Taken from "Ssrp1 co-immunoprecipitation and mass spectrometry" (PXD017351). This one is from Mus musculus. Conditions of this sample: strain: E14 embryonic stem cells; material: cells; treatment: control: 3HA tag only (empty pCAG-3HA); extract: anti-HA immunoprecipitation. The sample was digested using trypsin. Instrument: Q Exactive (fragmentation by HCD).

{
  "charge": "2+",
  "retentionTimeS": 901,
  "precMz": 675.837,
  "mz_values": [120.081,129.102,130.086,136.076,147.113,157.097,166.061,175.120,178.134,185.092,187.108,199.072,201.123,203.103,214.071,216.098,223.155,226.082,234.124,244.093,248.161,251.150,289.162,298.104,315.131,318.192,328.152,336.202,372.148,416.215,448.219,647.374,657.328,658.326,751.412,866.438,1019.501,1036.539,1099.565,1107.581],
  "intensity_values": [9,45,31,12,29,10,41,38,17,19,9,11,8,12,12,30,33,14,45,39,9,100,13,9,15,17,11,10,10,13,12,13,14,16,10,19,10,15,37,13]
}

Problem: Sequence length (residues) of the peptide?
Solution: Length: 12 residues.

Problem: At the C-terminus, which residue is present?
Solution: That is lysine (K).

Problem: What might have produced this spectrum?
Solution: NEAGIDFTNNKK (99%)

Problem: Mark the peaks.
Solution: {"120.081": "imm(F)", "129.102": "y1-H2O", "130.086": "y1-NH3", "147.113": "y1", "216.098": "a2", "226.082": "b2-H2O", "244.093": "b2", "298.104": "b3-NH3", "315.131": "b3", "372.148": "b4", "751.412": "y6", "866.438": "y7", "1036.539": "y9", "1107.581": "y10"}

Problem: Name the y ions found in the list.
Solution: y1, y6, y7, y9 and y10.